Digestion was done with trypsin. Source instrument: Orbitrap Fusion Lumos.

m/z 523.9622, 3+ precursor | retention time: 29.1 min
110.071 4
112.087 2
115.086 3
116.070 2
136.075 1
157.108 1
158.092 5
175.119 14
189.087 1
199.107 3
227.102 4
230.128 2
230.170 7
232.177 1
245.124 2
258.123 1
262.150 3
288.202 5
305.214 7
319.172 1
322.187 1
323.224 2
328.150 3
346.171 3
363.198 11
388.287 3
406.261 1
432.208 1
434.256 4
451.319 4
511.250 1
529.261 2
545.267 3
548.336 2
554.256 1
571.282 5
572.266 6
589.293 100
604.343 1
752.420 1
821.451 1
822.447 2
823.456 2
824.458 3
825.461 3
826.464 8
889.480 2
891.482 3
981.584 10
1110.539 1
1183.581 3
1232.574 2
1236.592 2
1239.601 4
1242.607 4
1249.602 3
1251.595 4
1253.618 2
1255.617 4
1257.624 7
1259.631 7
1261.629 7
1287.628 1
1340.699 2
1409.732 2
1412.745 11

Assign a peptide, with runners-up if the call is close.
(+304.21)-EK(+304.21)DPETSR 99%

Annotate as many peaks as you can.
ion	m/z
immonium R-NH3	112.087
y1-H2O	157.108
y1-NH3	158.092
y1	175.119
int(TS)	189.087
int(PE-CO)	199.107
int(PE)	227.102
y2-NH3	245.124
y2	262.150
whole tag	305.214
int(PET)	328.150
y3-NH3	346.171
y3	363.198
a1	406.261
b1	434.256
int(K(+304.21)D)	548.336
y5-H2O	571.282
y5-NH3	572.266
y5	589.293
b5++	604.343
b3	981.584

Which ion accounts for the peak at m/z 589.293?
m/z 589.293: y5, the last 5 residues (PETSR), charge 1+.

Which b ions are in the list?
b1, b3 and b5.

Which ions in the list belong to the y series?
y1, y2, y3 and y5.

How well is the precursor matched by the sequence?
Referenced to the computed m/z of 523.9625, the error is -0.5 ppm.